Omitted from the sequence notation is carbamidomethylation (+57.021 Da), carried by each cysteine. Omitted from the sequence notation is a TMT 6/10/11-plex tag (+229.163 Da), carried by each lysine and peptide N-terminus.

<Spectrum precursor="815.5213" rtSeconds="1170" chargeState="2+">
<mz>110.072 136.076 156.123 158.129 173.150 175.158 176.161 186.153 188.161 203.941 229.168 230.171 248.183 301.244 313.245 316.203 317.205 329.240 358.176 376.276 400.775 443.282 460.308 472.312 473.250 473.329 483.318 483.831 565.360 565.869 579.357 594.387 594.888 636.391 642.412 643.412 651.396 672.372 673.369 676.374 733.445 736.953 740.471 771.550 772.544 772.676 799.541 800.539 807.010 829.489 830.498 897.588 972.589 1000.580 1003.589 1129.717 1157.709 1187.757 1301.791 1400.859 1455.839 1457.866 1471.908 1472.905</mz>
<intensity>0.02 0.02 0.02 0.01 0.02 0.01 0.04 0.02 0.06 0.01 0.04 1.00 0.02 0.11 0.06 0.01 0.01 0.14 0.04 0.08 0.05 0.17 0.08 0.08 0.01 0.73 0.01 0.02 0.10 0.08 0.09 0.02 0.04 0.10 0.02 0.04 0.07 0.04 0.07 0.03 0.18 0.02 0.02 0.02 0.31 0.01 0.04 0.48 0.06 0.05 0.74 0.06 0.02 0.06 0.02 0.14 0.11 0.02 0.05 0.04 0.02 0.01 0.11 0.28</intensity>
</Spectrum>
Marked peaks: 136.08 imm(Y); 230.17 cleaved tag; 301.24 a1; 329.24 b1; 358.18 int(PPY); 376.28 y1; 443.28 b2; 472.31 int(NK); 473.33 y2; 579.36 b6^2+; 594.39 y6^2+; 636.39 y3; 651.40 y7^2+; 733.45 y4; 772.54 a3; 800.54 b3; 807.01 prec-NH3^2+; 830.50 y5; 897.59 b4; 1129.72 a6; 1157.71 b6; 1187.76 y6; 1301.79 y7
Possible identities: {"VNKPPYPK": "99%"}
Modifications: only the fixed ones
Precursor error: +3.6 ppm
Intensity explained: 74%
Cleavages seen: 7 of 7
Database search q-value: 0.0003
Precursor neutral mass: 1629.028 Da
Residues whose order the peaks leave open: none

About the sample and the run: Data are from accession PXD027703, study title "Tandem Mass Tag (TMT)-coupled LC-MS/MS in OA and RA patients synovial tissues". The origin of the sample is Homo sapiens. The enzyme used for digestion was trypsin. Fragment spectra were generated by HCD and measured on Q Exactive.